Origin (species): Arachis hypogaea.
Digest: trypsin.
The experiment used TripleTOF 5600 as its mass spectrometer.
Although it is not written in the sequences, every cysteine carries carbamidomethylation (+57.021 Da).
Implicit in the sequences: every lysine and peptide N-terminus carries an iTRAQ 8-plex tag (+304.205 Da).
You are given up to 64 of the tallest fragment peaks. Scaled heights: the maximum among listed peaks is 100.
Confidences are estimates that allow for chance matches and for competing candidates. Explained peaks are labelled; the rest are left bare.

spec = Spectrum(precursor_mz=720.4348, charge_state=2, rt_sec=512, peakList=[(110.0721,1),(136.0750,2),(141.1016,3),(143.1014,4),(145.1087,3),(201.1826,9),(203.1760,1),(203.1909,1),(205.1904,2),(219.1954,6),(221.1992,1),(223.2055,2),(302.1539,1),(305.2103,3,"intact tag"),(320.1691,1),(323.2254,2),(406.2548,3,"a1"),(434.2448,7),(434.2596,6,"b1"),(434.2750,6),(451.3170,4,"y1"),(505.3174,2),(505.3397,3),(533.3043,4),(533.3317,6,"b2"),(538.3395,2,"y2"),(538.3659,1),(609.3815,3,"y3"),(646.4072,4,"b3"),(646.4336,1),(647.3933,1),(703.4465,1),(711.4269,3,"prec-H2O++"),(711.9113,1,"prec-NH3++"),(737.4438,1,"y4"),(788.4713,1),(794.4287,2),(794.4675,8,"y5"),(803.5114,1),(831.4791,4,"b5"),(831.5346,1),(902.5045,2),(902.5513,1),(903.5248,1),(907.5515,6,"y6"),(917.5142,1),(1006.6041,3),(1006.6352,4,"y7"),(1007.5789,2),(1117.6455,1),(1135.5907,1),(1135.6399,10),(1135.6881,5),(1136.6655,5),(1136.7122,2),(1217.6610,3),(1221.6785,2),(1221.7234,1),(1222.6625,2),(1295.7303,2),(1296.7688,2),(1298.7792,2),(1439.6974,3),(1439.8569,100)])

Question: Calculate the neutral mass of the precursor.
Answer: By the relation M = (m/z − 1.00728) × 2, M is 1438.855 Da.

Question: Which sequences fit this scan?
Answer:
1. EVLGQASK 0.99

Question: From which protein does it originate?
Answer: RuBisCO large subunit-binding protein subunit beta (Ahy_A07g036958, A0A445CHG7), residues 371 to 378; number of other genes with the same peptide: 3.

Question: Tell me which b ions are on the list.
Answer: b1, b2, b3 and b5.

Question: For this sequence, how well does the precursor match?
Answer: Theoretical m/z = 720.4375, thus error = -3.8 ppm.